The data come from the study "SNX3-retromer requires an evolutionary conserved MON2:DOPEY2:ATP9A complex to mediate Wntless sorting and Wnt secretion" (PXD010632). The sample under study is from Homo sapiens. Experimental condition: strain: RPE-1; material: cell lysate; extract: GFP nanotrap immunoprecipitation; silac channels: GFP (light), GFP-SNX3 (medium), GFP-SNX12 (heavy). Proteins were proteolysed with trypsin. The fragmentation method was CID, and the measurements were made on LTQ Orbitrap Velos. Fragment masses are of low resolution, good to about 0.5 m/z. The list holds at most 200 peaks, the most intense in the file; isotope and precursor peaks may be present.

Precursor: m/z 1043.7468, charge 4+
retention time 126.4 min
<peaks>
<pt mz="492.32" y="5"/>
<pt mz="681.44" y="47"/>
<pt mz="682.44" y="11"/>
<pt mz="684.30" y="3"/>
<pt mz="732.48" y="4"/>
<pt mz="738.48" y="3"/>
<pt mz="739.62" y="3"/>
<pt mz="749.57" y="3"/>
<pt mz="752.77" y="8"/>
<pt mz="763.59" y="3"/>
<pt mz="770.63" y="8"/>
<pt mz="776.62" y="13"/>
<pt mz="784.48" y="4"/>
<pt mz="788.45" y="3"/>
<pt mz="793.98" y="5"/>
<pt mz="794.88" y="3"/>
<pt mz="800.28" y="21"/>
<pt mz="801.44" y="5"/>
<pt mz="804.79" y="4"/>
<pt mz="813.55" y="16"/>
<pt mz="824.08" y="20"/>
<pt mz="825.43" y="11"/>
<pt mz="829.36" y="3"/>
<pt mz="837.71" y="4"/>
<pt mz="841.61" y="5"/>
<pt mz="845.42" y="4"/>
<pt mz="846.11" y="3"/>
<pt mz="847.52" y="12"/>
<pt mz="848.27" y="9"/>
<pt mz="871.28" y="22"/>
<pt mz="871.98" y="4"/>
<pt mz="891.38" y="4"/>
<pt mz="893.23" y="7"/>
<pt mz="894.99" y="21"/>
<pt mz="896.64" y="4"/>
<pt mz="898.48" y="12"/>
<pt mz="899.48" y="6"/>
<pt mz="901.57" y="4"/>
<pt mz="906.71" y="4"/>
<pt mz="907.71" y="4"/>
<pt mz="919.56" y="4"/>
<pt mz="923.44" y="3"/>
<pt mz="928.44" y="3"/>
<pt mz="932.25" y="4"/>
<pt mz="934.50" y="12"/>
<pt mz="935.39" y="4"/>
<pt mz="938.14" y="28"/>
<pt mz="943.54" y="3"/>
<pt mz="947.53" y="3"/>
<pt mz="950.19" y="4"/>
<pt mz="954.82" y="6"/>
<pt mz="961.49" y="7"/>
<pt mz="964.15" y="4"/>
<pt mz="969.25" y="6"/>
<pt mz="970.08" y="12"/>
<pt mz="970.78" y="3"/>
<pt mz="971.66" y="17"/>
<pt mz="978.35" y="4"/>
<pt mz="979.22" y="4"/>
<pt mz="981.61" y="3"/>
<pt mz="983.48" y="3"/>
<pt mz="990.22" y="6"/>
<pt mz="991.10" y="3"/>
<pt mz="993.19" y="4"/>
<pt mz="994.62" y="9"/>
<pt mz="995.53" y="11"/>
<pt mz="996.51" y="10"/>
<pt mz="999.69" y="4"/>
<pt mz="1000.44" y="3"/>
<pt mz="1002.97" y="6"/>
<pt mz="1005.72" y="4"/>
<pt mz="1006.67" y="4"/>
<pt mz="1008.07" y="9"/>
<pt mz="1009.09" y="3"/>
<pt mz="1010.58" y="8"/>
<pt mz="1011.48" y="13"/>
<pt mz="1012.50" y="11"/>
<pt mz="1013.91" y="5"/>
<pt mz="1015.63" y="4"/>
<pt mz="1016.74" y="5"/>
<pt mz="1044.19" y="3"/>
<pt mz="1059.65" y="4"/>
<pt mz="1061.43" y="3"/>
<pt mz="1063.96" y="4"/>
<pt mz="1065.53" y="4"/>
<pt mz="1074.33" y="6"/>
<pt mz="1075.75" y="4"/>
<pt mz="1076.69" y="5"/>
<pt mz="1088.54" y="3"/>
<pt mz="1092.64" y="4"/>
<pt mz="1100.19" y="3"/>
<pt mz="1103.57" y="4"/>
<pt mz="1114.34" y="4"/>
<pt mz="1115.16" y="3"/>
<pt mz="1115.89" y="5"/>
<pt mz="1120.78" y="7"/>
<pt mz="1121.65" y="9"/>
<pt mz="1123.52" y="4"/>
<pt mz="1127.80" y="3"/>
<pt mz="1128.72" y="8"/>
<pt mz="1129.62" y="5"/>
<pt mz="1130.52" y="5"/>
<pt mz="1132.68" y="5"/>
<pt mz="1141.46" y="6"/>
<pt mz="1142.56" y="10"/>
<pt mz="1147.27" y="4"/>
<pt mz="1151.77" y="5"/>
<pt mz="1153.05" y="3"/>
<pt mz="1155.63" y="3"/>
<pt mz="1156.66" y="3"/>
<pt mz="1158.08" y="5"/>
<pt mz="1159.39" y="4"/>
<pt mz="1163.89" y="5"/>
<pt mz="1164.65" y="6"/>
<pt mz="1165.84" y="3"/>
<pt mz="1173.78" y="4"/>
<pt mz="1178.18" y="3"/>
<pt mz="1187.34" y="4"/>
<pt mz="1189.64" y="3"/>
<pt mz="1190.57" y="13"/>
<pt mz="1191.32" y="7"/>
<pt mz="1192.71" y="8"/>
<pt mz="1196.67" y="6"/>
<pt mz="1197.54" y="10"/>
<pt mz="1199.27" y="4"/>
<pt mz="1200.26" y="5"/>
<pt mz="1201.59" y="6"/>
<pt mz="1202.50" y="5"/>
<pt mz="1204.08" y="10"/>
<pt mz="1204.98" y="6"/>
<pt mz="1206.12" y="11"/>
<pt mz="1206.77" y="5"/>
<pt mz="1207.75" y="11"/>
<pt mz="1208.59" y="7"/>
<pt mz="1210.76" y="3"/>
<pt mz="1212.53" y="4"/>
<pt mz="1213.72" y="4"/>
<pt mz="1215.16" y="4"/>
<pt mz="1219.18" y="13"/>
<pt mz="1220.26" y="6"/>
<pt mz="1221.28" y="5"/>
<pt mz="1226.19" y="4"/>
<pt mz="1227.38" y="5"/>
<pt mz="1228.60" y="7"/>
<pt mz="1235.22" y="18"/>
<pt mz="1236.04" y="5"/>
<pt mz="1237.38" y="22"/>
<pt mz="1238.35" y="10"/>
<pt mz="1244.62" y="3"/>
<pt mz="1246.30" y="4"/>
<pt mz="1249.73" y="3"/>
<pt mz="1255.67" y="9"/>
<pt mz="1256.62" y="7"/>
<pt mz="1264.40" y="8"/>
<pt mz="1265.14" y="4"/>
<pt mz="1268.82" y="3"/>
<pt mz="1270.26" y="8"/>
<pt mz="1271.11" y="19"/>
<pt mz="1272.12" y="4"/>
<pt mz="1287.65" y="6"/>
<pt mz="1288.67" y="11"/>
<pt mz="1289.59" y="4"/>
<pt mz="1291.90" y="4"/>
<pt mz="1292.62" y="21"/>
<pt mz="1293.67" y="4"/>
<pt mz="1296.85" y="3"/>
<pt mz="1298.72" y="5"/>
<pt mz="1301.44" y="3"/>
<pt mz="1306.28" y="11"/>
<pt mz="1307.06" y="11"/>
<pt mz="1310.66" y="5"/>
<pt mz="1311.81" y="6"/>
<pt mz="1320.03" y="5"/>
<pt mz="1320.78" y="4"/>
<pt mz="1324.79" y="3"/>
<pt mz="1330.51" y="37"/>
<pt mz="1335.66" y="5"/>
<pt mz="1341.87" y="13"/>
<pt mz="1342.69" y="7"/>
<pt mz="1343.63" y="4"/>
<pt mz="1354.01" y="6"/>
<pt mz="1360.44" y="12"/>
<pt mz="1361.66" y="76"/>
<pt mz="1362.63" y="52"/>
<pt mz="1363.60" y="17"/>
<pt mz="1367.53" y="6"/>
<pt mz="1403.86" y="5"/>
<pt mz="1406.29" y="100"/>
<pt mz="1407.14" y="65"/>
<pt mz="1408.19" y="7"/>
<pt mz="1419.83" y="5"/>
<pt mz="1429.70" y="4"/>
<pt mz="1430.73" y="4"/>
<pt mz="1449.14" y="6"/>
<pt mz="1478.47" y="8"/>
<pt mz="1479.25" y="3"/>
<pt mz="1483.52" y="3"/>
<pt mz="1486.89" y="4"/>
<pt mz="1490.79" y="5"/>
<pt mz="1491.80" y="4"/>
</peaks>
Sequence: R[Label:13C(6)15N(4)]VDIDEFDENK[Label:13C(6)15N(2)]FVDEQEEAAAAAAEPGPDPSEVDGLLR[Label:13C(6)15N(4)]
Probability: 98%
Modifications: a heavy SILAC label on R1, a heavy SILAC label on K11 and a heavy SILAC label on R38
Calculated monoisotopic mass: 4170.9500 Da
Precursor error: +1.9 ppm
Matched intensity: 30%
Bond coverage: 11 of 37
Protein: Actin-related protein 2/3 complex subunit 5-like protein (ARPC5L, Q9BPX5)
Residues: 12-49
Precursor neutral mass: 4170.958 Da
Residues the ladder does not order: R1-V13, D14-A19, P26-D29, S31-V33, D34-R38
Assigned peaks: 1406.29 -> b_25²⁺ | 1361.66 -> y_13 | 1362.63 -> y_13+i | 681.44 -> y_13²⁺ | 871.28 -> b_23³⁺ or b_14²⁺ | 800.28 -> b_20³⁺ | 894.99 -> b_24³⁺ | 1235.22 -> b_21²⁺ | 813.55 -> b_13²⁺ | 776.62 -> b_19³⁺ | 1341.87 -> b_24²⁺ | 1190.57 -> y_11-NH3 or b_20-H2O²⁺ | 898.48 -> y_8 | 847.52 -> b_22³⁺ | 1306.28 -> b_23²⁺ | 995.53 -> y_9 | 1207.75 -> y_11 or y_24-H2O²⁺ | 1197.54 -> b_33³⁺ | 899.48 -> y_8+i | 1490.79 -> y_14 | 1491.80 -> y_14+i